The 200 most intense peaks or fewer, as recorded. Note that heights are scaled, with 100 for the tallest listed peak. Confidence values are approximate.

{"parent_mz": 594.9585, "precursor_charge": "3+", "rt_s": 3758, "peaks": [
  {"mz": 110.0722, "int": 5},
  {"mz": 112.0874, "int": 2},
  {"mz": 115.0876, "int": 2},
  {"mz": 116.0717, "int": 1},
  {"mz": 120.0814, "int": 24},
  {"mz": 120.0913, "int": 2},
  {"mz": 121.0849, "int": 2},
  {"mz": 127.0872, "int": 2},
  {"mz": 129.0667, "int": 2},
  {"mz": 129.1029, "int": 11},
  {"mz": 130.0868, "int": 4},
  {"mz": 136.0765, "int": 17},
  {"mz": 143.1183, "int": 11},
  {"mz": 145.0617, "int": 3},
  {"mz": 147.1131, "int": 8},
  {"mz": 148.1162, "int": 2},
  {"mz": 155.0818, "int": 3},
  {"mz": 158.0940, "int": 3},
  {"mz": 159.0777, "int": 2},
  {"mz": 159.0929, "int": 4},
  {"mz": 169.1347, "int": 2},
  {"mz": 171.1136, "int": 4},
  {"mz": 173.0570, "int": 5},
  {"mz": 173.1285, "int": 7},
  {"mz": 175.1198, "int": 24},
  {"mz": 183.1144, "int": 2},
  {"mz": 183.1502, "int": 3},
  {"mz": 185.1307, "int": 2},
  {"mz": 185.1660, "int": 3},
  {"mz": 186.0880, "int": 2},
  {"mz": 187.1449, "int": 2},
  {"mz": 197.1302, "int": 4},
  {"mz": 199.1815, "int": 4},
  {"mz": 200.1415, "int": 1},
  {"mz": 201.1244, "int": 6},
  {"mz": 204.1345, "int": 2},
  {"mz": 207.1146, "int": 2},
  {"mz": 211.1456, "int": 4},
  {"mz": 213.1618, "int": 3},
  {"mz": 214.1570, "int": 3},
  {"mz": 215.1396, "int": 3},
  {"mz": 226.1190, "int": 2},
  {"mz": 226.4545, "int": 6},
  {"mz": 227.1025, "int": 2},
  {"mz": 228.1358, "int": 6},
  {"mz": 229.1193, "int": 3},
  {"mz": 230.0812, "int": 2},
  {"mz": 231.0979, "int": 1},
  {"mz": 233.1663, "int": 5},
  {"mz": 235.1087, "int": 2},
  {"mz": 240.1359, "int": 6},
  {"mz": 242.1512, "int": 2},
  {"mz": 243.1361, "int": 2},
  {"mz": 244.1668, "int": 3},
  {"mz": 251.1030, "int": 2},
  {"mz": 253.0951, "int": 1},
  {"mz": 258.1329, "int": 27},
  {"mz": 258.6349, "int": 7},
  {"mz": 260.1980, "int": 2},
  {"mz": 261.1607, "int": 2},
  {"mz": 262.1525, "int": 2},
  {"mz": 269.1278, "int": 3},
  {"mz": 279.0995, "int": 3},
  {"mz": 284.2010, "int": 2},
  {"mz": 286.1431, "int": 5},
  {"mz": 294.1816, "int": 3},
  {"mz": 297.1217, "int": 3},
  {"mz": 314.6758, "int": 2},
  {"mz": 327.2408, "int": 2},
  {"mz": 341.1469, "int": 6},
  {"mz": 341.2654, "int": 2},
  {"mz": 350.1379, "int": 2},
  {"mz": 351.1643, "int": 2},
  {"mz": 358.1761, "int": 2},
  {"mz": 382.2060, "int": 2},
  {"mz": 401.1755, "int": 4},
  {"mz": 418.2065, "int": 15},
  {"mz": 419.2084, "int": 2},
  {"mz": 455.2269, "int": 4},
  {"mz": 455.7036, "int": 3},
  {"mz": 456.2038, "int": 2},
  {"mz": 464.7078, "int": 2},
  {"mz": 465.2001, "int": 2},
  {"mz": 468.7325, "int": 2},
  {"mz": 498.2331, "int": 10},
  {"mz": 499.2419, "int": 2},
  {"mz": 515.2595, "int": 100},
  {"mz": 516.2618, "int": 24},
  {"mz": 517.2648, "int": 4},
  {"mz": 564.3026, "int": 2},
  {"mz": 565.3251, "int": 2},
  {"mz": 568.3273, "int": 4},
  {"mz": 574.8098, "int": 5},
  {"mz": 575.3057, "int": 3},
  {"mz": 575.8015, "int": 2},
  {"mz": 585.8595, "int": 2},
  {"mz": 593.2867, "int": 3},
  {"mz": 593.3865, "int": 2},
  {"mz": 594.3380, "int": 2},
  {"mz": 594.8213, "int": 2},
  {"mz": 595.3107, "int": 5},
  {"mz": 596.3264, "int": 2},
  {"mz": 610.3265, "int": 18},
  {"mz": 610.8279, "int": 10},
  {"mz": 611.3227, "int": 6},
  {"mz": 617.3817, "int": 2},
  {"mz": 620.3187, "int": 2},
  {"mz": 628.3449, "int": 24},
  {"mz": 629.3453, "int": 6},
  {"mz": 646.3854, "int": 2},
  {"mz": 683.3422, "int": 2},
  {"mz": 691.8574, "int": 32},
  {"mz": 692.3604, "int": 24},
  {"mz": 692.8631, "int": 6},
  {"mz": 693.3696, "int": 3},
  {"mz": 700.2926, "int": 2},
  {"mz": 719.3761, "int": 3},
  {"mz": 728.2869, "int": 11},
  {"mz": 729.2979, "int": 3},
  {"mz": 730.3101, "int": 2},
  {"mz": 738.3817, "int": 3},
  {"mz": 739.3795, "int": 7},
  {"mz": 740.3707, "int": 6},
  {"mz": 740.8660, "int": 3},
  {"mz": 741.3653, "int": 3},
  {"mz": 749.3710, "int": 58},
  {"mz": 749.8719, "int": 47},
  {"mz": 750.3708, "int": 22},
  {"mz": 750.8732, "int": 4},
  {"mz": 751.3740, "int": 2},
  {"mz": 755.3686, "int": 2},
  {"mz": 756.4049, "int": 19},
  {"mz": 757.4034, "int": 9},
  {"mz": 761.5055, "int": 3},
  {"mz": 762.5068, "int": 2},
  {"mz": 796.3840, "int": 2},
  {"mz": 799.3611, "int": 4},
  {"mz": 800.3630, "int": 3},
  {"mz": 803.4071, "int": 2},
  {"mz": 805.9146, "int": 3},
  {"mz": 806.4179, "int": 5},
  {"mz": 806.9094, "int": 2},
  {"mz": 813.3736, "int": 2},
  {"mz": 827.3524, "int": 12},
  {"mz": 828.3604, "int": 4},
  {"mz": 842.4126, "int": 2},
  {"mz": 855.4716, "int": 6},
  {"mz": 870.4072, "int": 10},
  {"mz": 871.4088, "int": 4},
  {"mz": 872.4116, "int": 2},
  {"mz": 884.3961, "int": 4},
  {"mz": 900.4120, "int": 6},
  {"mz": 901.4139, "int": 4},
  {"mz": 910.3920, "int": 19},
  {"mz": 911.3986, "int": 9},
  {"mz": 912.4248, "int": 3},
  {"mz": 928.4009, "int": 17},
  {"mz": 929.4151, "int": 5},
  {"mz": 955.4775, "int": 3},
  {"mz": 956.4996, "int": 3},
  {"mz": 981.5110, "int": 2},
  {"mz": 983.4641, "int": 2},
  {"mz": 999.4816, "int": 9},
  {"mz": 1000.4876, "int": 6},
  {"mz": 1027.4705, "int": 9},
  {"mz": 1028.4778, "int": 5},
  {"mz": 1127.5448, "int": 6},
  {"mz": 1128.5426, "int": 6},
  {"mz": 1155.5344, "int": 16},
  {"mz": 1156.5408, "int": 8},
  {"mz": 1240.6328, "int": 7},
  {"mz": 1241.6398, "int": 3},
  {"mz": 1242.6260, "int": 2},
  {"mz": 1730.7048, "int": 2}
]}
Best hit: no peptide assigned

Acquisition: The peptides result from digestion with trypsin. Acquired with HCD fragmentation.